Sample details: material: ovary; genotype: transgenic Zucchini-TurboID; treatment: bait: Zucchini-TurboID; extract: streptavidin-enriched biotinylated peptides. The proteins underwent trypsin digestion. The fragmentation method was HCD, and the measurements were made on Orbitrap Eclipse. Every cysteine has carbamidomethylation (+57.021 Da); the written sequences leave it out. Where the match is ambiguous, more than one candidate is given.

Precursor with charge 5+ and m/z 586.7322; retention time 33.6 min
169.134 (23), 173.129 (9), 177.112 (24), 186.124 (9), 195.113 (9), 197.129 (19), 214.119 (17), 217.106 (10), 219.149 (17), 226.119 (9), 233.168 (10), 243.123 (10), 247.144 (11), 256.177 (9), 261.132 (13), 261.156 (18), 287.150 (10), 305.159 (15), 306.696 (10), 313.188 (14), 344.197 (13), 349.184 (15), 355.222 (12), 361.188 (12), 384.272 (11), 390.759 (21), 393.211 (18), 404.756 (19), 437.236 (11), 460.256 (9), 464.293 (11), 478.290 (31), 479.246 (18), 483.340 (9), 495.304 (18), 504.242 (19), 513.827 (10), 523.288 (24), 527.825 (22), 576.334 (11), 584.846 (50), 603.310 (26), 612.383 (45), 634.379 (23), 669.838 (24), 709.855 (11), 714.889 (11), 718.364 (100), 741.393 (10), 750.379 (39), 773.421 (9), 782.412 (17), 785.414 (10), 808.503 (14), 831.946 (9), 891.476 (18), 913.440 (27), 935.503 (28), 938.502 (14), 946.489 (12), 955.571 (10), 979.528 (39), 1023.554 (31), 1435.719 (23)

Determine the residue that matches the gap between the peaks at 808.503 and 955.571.
They sit 147.068 apart, and that matches phenylalanine (F) (residue mass 147.068).

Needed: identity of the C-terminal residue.
K, that is, lysine.

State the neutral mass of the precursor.
2928.625 Da, which is the difference m/z − 1.00728 multiplied by 5.

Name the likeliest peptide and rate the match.
RVKVEPVFVNVVKPPAEKYFVNENK
Match confidence: secure

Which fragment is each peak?
169.134 -> internal-PV-CO | 186.124 -> internal-VN-CO | 195.113 -> internal-PP | 197.129 -> internal-PV | 214.119 -> internal-VN | 219.149 -> internal-VF-CO | 233.168 -> b4-H2O++ | 247.144 -> internal-VF | 256.177 -> b2 | 261.156 -> y2 | 306.696 -> b5++ | 313.188 -> internal-VNV | 344.197 -> internal-PVF | 355.222 -> b6++ | 361.188 -> internal-FVN | 384.272 -> b3 | 404.756 -> b7++ | 460.256 -> internal-VFVN | 478.290 -> b8++ | 479.246 -> y12+++ | 483.340 -> b4 | 504.242 -> y4 | 523.288 -> internal-PPAEK | 527.825 -> b9++ | 576.334 -> b10-NH3++ | 584.846 -> b10++ | 603.310 -> y5 | 612.383 -> b5 | 634.379 -> b11++ | 669.838 -> y11++ | 709.855 -> y12-NH3++ | 718.364 -> y12++ | 750.379 -> y6 | 773.421 -> y20+++ | 782.412 -> y13++ | 808.503 -> b7 | 831.946 -> y14++ | 913.440 -> y7 | 938.502 -> y16++ | 955.571 -> b8 | 979.528 -> y17-NH3++ | 1435.719 -> y12

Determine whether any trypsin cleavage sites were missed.
3; cleavage was missed after R1, K3 and K18.